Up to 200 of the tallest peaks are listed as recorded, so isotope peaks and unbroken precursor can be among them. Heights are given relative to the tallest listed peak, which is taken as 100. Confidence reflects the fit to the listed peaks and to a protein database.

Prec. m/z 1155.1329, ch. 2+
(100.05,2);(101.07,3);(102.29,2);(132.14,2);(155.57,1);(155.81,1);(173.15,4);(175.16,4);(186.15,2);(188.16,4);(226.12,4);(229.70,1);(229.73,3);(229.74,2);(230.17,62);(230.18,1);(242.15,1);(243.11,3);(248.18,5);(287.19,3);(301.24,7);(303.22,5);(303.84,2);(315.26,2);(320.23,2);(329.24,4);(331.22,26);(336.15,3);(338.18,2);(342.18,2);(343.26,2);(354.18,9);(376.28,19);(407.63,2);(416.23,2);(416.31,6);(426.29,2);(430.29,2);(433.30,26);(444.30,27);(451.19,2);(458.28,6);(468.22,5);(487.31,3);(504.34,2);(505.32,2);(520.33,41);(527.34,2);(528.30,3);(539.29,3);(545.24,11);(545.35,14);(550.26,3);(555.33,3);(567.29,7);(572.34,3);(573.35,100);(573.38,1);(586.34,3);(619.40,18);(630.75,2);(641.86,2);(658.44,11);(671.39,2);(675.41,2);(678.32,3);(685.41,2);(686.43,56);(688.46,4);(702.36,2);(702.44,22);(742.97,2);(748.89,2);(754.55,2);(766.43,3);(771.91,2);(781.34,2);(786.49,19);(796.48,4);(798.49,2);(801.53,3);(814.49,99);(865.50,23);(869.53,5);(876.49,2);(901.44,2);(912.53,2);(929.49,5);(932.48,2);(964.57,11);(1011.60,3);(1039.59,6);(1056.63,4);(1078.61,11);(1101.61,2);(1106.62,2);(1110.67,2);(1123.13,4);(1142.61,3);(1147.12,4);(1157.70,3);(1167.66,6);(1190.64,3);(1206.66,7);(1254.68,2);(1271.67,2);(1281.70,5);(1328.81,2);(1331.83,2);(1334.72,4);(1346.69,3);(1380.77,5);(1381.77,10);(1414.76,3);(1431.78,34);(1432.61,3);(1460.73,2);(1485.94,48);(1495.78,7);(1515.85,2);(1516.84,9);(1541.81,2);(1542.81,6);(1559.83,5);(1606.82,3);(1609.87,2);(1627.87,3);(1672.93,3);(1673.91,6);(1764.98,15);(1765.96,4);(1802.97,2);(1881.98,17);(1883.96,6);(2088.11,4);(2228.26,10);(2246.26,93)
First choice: [+229.1629]-TLEIQPQQNVYM[+15.9949]VSGK[+229.1629], probability 99%
Modifications: a TMT 6/10/11-plex tag on the N-terminus, oxidation on M12 and a TMT 6/10/11-plex tag on K16
Formula: C96[13C]8H171N23[15N]2O31S
Precursor error: +0.4 ppm
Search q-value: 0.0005
Measured neutral mass: 2308.251 Da
Residues the ladder does not order: P6-Q7
Peak annotations:
101.07  imm. Q
226.12  QP internal
230.17  intact tag
242.15  IQ internal
243.11  QN internal
303.22  a1
331.22  b1
342.18  QNV internal
354.18  QPQ internal
376.28  y1
416.31  a2
426.29  b2-H2O
433.30  y2
444.30  b2
468.22  PQQN internal
520.33  y3
545.35  a3
555.33  b3-H2O
567.29  PQQNV internal
573.35  b3
619.40  y4
658.44  a4
686.43  b4
702.44  y5-CH4SO
766.43  y5
786.49  a5
796.48  b5-H2O
814.49  b5
865.50  y6-CH4SO
929.49  y6
964.57  y7-CH4SO
1011.60  a7
1039.59  b7
1078.61  y8-CH4SO
1123.13  parent-CH4SO++
1142.61  y8
1167.66  b8
1206.66  y9-CH4SO
1281.70  b9
1334.72  y10-CH4SO
1380.77  b10
1431.78  y11-CH4SO
1495.78  y11
1559.83  y12-CH4SO
1606.82  y12-NH3
1672.93  y13-CH4SO

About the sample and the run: The sample derives from Staphylococcus aureus. Conditions of this sample: tmt mix: ticagrelor doses and temperatures (2D thermal proteome profiling). Digested with trypsin. Analysis was carried out on Q Exactive.